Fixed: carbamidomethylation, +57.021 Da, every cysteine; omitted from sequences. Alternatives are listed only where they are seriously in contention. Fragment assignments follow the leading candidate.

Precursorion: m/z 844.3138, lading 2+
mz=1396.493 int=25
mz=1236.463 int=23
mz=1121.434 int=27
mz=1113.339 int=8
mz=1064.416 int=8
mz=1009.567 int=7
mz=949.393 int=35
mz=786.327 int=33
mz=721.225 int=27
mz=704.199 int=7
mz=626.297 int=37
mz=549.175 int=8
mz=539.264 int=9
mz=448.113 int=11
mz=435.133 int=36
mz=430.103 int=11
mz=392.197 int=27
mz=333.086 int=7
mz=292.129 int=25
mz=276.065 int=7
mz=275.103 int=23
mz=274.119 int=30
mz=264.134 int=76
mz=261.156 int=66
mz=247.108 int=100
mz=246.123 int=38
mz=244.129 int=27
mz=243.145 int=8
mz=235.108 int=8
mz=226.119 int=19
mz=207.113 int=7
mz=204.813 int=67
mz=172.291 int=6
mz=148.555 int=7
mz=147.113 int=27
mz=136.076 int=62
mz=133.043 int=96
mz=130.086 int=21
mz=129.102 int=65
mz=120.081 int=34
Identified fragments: 147.113 = y(1), 261.156 = y(2), 392.197 = y(3), 539.264 = y(4), 626.297 = y(5), 786.327 = y(6), 949.393 = y(7), 1064.416 = y(8), 1121.434 = y(9), 1236.463 = y(10), 1396.493 = y(11), 292.129 = b(2), 129.102 = y(1)-H2O, 130.086 = y(1)-NH3, 243.145 = y(2)-H2O, 244.129 = y(2)-NH3, 274.119 = b(2)-H2O, 275.103 = b(2)-NH3, 435.133 = b(3)-NH3, 549.175 = b(4)-H2O, 721.225 = b(6)-H2O, 264.134 = a(2), 207.113 = SF-CO internal, 235.108 = SF internal, 276.065 = CD internal, 333.086 = CDG internal, 448.113 = CDGD internal, 120.081 = Imm-F, 133.043 = Imm-C(cam), 136.076 = Imm-Y
Sequence: QYCDGDYCSFMNK
Certainty: confident, 99%
PTMs: only the fixed ones
Monoisotopic mass: 1686.6113 Da
Precursor mass error: +1.1 ppm
Matched intensity: 77%
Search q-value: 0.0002
Measured neutral mass: 1686.613 Da

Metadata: The peptides result from digestion with trypsin. Source instrument: Q Exactive.